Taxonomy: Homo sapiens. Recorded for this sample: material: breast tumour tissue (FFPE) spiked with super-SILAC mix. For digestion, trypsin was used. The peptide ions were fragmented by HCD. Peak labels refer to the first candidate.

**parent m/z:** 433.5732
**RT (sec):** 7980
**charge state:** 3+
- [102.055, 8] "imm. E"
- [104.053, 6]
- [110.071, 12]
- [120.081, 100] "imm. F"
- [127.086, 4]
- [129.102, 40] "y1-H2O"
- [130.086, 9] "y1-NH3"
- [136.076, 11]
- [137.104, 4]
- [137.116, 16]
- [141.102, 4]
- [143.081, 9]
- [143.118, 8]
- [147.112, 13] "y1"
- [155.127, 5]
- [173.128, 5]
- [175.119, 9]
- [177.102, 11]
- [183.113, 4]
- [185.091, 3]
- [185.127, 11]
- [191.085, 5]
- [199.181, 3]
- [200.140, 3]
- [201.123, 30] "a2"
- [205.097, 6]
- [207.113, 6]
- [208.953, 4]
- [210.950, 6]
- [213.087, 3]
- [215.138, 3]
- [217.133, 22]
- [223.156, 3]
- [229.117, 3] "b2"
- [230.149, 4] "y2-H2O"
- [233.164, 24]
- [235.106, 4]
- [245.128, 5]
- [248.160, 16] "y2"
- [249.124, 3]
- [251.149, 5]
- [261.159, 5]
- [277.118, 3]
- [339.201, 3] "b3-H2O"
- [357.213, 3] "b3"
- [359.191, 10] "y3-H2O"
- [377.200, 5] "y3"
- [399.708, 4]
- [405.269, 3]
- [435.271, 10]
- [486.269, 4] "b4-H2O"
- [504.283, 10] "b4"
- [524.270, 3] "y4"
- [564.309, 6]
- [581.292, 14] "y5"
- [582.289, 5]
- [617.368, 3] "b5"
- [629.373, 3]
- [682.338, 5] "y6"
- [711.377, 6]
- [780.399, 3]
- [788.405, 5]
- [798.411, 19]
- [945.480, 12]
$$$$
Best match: DLKFLTGFETK - 99%
Mods: none
Chemical formula: C61H95N13O18
Theoretical neutral mass: 1297.6918 Da
Mass error: +4.6 ppm
Source protein: Atypical kinase COQ8B, mitochondrial (COQ8B, Q96D53)
Protein's organism: Homo sapiens
Precursor neutral mass: 1297.698 Da